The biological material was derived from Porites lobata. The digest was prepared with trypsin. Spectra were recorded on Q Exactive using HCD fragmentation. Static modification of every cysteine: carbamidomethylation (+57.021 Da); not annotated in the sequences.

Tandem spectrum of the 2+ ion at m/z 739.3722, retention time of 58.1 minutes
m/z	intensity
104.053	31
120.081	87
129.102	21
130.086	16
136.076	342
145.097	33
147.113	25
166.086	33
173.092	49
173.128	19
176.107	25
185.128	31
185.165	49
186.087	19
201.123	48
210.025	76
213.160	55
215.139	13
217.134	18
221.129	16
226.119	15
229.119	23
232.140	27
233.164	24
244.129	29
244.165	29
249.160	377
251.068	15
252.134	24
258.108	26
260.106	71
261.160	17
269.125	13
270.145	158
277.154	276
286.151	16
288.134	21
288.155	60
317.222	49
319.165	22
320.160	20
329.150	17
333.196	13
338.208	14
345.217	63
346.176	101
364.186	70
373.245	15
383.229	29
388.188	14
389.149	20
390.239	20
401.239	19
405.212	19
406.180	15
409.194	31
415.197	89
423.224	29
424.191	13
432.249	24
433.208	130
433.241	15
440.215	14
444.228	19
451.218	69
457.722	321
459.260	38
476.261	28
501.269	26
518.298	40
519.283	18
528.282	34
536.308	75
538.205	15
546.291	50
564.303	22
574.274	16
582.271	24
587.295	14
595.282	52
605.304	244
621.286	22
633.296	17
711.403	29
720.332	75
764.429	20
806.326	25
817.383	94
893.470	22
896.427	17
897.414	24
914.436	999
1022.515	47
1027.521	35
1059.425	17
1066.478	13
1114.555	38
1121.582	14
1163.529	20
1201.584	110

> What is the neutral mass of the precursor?
Evaluating 2 × (m/z − 1.00728) gives 1476.730 Da.

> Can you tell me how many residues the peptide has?
The peptide is 13 residues long.

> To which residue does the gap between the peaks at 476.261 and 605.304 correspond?
They sit 129.043 apart, and that matches glutamate (E) (residue mass 129.043).

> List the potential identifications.
1. YLSSLPPDERPFG [99%]

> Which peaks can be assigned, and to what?
y_8 = 914.436 | a_2 = 249.160 | imm(Y) = 136.076 | y_8++ = 457.722 | b_2 = 277.154 | y_5 = 605.304 | internal LSS-H2O = 270.145 | b_4-H2O = 433.208 | y_11 = 1201.584 | b_3-H2O = 346.176 | y_7 = 817.383 | imm(F) = 120.081 | y_6 = 720.332 | a_5 = 536.308 | b_3 = 364.186 | b_4 = 451.218 | internal LSS = 288.155 | internal PPDER = 595.282 | b_5-H2O = 546.291 | internal LS = 201.123 | y_10 = 1114.555 | y_9 = 1027.521 | y_7++ = 409.194 | a_4 = 423.224 | y_4 = 476.261 | y_8-NH3 = 897.414 | b_5 = 564.303 | y_3 = 320.160 | internal LS-CO = 173.128 | internal LSSL = 401.239 | y_8-H2O = 896.427 | internal ER = 286.151 | y_5-H2O = 587.295

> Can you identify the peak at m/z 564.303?
The ion b_5 gives the peak at m/z 564.303; it corresponds to the first 5 residues (YLSSL), charge 1+.

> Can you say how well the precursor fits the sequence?
A theoretical m/z of 739.3697 puts the error at +3.3 ppm.